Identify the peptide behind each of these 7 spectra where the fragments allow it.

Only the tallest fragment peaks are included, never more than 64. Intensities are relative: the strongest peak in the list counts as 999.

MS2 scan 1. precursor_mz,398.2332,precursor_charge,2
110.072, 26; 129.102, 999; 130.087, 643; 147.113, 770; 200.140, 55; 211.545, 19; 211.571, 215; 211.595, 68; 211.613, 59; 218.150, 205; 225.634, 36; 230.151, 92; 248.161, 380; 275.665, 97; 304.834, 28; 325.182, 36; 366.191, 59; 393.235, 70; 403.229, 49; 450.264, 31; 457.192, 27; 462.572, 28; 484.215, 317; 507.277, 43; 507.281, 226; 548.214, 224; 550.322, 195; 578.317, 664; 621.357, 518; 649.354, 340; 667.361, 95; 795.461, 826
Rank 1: RVHGGAAK
Posterior probability: 80%
Not ruled out: none
Precursor neutral mass: 794.452 Da
Explained peaks: 129.102: y1-H2O | 795.461: precursor | 147.113: y1 | 578.317: b6 | 130.087: y1-NH3 | 621.357: a7 | 649.354: b7 | 218.150: y2 | 550.322: a6 | 393.235: b3 | 200.140: y2-H2O | 403.229: y5 | 507.277: b5 | 225.634: b4 2+ | 325.182: b7 2+ | 450.264: b4 | 110.072: imm. H

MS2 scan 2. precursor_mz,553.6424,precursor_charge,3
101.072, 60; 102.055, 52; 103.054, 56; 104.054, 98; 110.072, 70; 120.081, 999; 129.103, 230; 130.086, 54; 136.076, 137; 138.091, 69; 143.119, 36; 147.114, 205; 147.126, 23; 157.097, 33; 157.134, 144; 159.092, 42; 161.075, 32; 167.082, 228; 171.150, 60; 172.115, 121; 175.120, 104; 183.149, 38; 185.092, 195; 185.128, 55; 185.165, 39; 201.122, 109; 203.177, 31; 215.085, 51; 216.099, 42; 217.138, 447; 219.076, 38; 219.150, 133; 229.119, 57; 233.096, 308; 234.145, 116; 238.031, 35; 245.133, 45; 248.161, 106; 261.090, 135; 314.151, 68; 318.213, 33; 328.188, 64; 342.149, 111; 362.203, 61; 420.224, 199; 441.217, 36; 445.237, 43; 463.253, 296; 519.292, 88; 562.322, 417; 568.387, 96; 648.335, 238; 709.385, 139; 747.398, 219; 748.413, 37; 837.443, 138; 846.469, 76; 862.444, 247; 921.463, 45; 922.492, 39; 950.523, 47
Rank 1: unidentified
Precursor neutral mass: 1657.905 Da

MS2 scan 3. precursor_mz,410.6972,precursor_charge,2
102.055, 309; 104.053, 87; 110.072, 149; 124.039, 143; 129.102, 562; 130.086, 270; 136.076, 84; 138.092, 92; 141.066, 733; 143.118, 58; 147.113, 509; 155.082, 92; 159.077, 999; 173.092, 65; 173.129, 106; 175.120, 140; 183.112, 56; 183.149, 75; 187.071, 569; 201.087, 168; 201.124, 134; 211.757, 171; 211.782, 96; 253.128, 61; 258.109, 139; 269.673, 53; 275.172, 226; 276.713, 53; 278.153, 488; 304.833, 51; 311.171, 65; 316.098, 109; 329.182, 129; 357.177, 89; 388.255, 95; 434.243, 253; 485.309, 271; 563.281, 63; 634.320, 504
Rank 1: GEAEGVMK
Posterior probability: 85%
Not ruled out: none
Modifications: none; Mass error: +0.2 ppm; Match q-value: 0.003; Precursor neutral mass: 819.380 Da
Explained peaks: 159.077: a2 | 187.071: b2 | 129.102: y1-H2O | 147.113: y1 | 634.320: y6 | 278.153: y2 | 102.055: imm. E | 130.086: y1-NH3 | 434.243: y4 | 201.087: int. EA | 258.109: b3 | 357.177: int. AEGV | 104.053: imm. M | 173.092: int. EA-CO | 563.281: y5

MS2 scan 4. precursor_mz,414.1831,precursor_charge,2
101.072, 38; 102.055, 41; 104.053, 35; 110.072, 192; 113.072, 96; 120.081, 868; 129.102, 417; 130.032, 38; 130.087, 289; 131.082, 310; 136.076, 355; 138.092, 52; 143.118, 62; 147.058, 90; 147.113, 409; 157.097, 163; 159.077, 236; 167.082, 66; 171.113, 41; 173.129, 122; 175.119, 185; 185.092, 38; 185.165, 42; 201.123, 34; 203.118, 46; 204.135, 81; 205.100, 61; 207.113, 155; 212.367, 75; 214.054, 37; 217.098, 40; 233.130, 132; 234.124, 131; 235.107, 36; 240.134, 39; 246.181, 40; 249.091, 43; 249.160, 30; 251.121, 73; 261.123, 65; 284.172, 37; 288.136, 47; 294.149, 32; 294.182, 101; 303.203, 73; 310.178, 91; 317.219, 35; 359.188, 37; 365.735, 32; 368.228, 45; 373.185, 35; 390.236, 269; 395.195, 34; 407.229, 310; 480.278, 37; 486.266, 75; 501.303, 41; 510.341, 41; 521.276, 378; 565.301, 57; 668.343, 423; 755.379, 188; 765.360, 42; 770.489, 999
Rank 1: unknown
Precursor neutral mass: 826.352 Da

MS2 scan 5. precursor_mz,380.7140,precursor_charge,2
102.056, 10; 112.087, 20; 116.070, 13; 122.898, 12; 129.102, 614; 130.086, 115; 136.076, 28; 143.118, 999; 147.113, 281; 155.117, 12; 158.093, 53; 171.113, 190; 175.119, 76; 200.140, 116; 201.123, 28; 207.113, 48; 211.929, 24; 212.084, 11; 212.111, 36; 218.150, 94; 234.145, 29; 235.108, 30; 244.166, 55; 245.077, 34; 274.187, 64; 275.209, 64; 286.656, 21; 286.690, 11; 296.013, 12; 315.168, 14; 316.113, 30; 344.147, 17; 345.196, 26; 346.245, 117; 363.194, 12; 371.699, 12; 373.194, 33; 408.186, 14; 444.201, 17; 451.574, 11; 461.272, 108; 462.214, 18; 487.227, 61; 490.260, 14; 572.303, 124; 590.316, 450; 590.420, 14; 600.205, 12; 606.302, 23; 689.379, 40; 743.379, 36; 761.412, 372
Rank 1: AVEDAKK
Posterior probability: 95%
Not ruled out: none
Modifications: none; Mass error: +1.0 ppm; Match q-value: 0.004; Precursor neutral mass: 759.413 Da
Explained peaks: 143.118: a2 | 129.102: y1-H2O | 590.316: y5 | 147.113: y1 | 171.113: b2 | 572.303: y5-H2O | 346.245: y3 | 200.140: int. AK | 130.086: y1-NH3 | 461.272: y4 | 275.209: y2 | 689.379: y6 | 245.077: int. ED | 316.113: int. EDA | 345.196: y6 2+ | 286.656: y5-H2O 2+ | 344.147: int. VED | 315.168: int. DAK | 102.056: imm. E

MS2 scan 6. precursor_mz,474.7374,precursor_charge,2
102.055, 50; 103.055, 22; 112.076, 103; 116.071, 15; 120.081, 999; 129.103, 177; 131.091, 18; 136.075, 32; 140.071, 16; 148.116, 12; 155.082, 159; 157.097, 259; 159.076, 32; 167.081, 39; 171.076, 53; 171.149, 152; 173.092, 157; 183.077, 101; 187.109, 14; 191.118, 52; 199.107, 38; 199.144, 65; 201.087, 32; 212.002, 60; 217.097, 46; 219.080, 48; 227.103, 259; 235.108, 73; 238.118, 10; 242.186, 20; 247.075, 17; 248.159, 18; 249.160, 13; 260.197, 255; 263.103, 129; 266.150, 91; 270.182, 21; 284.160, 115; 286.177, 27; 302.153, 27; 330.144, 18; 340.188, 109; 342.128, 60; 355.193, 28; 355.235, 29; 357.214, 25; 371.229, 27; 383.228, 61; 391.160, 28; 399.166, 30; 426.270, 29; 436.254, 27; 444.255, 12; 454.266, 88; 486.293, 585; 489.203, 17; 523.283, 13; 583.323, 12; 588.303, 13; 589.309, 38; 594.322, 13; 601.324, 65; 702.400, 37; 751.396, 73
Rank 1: EAFDPEIK
Posterior probability: 65%
Not ruled out: none
Precursor neutral mass: 947.460 Da
Explained peaks: 120.081: imm. F | 486.293: y4 | 227.103: int. PE | 260.197: y2 | 129.103: y1-H2O | 173.092: a2 | 263.103: int. FD | 340.188: int. PEI | 183.077: b2-H2O | 235.108: int. FD-CO | 601.324: y5 | 342.128: int. DPE | 102.055: a1 | 199.107: int. PE-CO | 201.087: b2 | 371.229: y3-H2O | 242.186: y2-H2O | 330.144: b3-H2O

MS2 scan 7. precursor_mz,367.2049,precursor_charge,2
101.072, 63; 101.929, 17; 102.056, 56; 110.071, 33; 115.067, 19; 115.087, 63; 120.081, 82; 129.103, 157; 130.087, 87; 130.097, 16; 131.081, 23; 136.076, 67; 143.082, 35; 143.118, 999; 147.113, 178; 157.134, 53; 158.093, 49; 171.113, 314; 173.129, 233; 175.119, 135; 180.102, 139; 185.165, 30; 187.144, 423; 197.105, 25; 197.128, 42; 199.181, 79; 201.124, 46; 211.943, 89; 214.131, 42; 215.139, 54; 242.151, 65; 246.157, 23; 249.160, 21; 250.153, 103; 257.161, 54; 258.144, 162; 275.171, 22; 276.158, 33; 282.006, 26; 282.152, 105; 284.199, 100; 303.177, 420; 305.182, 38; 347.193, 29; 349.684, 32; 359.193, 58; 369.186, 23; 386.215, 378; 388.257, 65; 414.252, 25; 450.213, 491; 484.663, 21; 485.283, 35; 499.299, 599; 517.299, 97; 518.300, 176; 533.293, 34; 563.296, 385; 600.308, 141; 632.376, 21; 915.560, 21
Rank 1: GLLM[Oxidation]GAR
Posterior probability: 85%
Not ruled out: none
Modifications: oxidation on M4; Mass error: +0.0 ppm; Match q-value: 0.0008; Precursor neutral mass: 732.395 Da
Explained peaks: 143.118: a2 | 499.299: y5-CH4SO | 450.213: y4 | 303.177: y3 | 563.296: y5 | 386.215: y4-CH4SO | 171.113: b2 | 175.119: y1 | 282.152: y5 2+ | 250.153: y5-CH4SO 2+ | 284.199: b3 | 158.093: y1-NH3 | 246.157: y2

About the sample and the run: The biological material was derived from Bacillus subtilis subsp. subtilis str. 168. The sample was digested using trypsin. Mass spectrometer: Q Exactive.